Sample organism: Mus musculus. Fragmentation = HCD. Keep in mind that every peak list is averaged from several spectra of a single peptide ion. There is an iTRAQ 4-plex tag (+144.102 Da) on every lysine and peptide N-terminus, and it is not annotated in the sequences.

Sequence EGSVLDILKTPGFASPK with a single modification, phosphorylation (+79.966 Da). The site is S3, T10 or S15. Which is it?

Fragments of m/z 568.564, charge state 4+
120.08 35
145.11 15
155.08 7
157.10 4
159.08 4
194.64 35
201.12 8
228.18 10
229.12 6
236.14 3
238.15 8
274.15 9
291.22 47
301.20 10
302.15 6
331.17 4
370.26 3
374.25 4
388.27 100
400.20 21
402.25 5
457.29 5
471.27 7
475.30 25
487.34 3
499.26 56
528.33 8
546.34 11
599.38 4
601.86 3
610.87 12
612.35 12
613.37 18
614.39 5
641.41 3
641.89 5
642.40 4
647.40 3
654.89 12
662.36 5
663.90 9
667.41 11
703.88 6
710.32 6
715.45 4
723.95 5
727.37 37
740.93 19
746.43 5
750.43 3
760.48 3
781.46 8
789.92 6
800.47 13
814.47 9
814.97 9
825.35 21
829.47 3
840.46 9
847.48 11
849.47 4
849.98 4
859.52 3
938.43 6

The modification is on S3: EGS[Phospho]VLDILKTPGFASPK. y9++ at 610.87, y10++ at 667.41 and b6 at 825.35: consistent with S3, not with T10. What is seen for y3 at 475.30, y9++ at 610.87 and b6 at 825.35 fits S3 and does not fit S15.

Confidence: 99%
Fragment matches: 388.27 = y2; 499.26 = b4-H3PO4; 291.22 = y1; 727.37 = b6-H3PO4; 194.64 = y2++; 120.08 = Imm-F; 475.30 = y3; 400.20 = b3-H3PO4; 825.35 = b6; 740.93 = b12-H3PO4++; 613.37 = b9-H3PO4++; 145.11 = whole tag; 610.87 = y9++; 612.35 = b5-H3PO4; 546.34 = y4; 847.48 = y7; 667.41 = y10++; 663.90 = b10-H3PO4++; 814.97 = b13-H3PO4++ isotope; 274.15 = b1; 814.47 = b13-H3PO4++; 840.46 = b7-H3PO4; 528.33 = y4-H2O; 238.15 = y3++; 201.12 = int(LD-CO); 781.46 = y12++; 155.08 = int(PG); 938.43 = b7; 302.15 = int(PGF); 703.88 = b10-H2O++; 229.12 = int(LD); 789.92 = b12++; 710.32 = b5; 614.39 = int(DILK); 662.36 = b9++; 723.95 = y11++; 457.29 = y3-H2O; 159.08 = int(AS); 374.25 = int(KT); 331.17 = b2; 750.43 = y6; 370.26 = y2-H2O; 487.34 = int(LKT); 601.86 = y9-H2O++; 829.47 = y7-H2O